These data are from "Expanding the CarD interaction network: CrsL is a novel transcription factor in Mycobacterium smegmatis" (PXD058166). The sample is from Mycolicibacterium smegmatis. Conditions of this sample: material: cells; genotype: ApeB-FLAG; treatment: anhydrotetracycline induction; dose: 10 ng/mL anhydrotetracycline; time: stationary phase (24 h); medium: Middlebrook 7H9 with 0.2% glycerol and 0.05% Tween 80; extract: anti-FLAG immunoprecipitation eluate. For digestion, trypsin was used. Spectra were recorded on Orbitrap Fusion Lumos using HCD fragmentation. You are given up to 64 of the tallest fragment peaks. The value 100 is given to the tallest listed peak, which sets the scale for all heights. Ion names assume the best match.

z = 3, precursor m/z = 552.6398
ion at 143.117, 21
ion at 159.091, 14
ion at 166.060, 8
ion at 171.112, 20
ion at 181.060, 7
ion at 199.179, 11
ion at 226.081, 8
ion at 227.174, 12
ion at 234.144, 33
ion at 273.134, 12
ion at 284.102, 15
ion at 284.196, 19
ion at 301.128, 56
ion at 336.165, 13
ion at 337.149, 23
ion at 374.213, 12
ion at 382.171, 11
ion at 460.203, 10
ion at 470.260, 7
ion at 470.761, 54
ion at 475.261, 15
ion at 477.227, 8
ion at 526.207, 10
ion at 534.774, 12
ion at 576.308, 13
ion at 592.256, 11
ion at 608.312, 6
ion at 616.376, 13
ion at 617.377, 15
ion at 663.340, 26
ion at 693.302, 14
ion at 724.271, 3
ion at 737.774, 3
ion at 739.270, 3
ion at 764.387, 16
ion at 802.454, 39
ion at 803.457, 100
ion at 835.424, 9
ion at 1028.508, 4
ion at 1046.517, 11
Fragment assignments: 374.213 [y4], 475.261 [y5 +T], 576.308 [y6 +T], 663.340 [y7 +S], 764.387 [y8 +T], 835.424 [y9 +A], 1046.517 [y11 +PN], 171.112 [b2 +AV], 284.196 [b3 +L], 1028.508 [y11-H2O], 143.117 [a2]
Proposed sequence: AVLIVNPNATSTTAAGR (confident, 99%)
Chemical formula: C70H122N22O24 | Theoretical neutral mass: 1654.9002 Da | Precursor mass error: -1.6 ppm | Cleavages seen: 9 of 16 | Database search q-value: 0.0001 | Source protein: Diacylglycerol kinase catalytic region (MSMEI_1879, I7G5B6) | Taxon: Mycolicibacterium smegmatis | Measured neutral mass: 1654.898 Da